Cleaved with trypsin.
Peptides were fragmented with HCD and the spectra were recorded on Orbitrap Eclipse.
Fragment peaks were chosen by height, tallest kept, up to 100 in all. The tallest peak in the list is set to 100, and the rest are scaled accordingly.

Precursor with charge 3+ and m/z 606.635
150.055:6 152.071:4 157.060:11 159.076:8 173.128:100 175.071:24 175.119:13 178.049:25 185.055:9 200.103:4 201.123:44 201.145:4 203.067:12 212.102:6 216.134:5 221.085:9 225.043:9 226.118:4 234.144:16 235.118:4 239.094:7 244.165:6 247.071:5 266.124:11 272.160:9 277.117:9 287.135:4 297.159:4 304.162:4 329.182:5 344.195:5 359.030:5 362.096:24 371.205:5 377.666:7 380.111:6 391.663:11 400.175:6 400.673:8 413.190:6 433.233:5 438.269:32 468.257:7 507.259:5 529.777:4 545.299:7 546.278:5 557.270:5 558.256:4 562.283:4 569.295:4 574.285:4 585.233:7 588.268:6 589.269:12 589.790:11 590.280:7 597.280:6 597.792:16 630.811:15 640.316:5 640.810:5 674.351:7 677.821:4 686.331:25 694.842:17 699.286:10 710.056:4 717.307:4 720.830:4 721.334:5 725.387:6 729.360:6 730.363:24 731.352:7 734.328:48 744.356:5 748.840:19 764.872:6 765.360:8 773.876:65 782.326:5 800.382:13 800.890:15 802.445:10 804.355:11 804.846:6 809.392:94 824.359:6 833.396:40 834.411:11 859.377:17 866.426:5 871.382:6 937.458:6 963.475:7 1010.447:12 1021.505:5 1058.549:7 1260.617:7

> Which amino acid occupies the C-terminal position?
The residue is arginine (R).

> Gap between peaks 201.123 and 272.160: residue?
Gap 71.037: alanine (A), residue mass 71.037.

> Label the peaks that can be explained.
  159.076 internal AS
  173.128 a2
  175.071 internal SD-CO
  175.119 y1
  185.055 internal SD-H2O
  200.103 internal AQ
  201.123 b2
  203.067 internal SD
  244.165 a3
  272.160 b3
  287.135 y2-NH3
  304.162 y2
  529.777 y8++
  545.299 y4
  630.811 y10++
  674.351 y5
  686.331 y11-NH3++
  694.842 y11++
  730.363 y12++
  764.872 y13-H2O++
  765.360 y13-NH3++
  773.876 y13++
  800.382 y14-H2O++
  800.890 y14-NH3++
  802.445 y6
  809.392 y14++
  871.382 b9-NH3
  1058.549 y8
  1260.617 y10

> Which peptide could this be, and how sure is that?
SLASAQSDQQKEQLER [0.99]

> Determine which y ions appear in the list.
y1, y2, y4, y5, y6, y8, y10, y11, y12, y13 and y14.

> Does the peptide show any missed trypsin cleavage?
Yes, 1: after K11.

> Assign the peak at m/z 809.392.
Peak m/z 809.392 -> y14++: the last 14 residues (ASAQSDQQKEQLER), charge 2+.